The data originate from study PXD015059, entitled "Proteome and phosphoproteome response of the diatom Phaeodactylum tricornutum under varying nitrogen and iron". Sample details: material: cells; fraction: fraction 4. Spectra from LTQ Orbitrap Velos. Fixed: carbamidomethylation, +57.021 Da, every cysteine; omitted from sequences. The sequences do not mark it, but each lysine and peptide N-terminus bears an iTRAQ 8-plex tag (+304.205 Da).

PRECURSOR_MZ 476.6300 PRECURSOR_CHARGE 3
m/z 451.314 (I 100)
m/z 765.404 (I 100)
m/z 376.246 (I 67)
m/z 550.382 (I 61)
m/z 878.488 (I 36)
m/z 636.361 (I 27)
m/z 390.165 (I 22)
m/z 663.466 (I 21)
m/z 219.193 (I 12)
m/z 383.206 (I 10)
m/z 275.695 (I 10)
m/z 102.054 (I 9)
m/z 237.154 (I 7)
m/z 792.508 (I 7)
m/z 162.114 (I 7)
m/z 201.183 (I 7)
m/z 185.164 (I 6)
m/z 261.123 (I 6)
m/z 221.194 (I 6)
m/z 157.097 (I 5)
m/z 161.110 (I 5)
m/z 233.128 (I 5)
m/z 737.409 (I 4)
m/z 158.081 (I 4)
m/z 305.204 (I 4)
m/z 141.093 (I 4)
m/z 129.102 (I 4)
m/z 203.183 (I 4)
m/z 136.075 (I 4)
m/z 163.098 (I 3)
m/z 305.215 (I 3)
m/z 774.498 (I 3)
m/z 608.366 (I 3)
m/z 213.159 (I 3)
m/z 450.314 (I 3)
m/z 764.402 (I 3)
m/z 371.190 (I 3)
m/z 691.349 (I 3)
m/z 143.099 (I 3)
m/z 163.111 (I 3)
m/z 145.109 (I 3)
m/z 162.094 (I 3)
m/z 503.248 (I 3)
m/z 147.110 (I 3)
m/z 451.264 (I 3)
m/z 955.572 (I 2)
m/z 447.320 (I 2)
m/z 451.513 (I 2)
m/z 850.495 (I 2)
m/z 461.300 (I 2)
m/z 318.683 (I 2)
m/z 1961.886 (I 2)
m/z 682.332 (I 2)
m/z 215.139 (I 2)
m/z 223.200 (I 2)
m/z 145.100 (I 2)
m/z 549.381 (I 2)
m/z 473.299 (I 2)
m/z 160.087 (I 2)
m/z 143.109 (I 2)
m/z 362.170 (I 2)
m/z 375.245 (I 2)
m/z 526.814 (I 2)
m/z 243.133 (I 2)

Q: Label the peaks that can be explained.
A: y1 = 451.314 | b4 = 765.404 | b1 = 376.246 | y2 = 550.382 | b5 = 878.488 | b3 = 636.361 | int. PYE = 390.165 | y3 = 663.466 | y2(2+) = 275.695 | immonium E = 102.054 | y4 = 792.508 | int. LV-CO = 185.164 | int. PY = 261.123 | int. PY-CO = 233.128 | a4 = 737.409 | immonium Y = 136.075 | cleaved tag = 305.215 | y4-H2O = 774.498 | a3 = 608.366 | int. LV = 213.159 | int. PYEL = 503.248 | y5 = 955.572 | a5 = 850.495 | int. EL-CO = 215.139 | b2 = 473.299 | y6(2+) = 526.814 | int. EL = 243.133

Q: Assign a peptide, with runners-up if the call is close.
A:
1. APYELVK (confidence 99%)

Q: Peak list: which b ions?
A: b1, b2, b3, b4 and b5.

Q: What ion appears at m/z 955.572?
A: Peak m/z 955.572 -> y5: the last 5 residues (YELVK), charge 1+.

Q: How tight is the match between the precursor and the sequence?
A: A theoretical m/z of 476.6288 puts the error at +2.5 ppm.

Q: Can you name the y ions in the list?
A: y1, y2, y3, y4, y5 and y6.